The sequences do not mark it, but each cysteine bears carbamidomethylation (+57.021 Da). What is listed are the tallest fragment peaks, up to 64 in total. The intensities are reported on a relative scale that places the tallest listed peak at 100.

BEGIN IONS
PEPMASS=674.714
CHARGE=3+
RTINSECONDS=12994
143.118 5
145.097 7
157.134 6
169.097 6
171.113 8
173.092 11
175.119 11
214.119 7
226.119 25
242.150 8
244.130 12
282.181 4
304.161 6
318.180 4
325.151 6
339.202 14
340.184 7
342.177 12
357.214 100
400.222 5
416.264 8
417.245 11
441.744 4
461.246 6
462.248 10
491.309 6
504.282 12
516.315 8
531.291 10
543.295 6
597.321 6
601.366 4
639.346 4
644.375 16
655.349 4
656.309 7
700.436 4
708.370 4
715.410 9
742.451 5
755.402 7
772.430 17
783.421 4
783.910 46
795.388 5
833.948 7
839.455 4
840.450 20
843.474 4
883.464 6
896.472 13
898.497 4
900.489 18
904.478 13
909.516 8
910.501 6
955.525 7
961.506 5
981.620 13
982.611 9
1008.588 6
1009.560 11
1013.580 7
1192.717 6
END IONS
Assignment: VALGPTDLELLQQQVLER
Match probability: 99%
Monoisotopic mass: 2021.1157 Da
Share of listed intensity explained: 27%
Bond coverage: 10 of 17
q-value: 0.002
Neutral mass: 2021.120 Da
Order not shown by the fragments: V1-A2, L3-E9
Peaks accounted for: 143.118 = a2, 171.113 = b2, 175.119 = y1, 242.150 = internal ALG, 304.161 = y2, 339.202 = internal ALGP, 400.222 = y3-NH3, 417.245 = y3, 441.744 = y7-H2O^2+, 516.315 = y4, 644.375 = y5, 755.402 = y6-NH3, 772.430 = y6, 883.464 = y7-NH3, 896.472 = b9, 900.489 = y7, 1009.560 = b10, 1013.580 = y8

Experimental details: Conditions of this sample: organism: Synechococcus; treatment: cyanophage infection. Proteins were digested with trypsin. Run on Q Exactive, fragmented with HCD.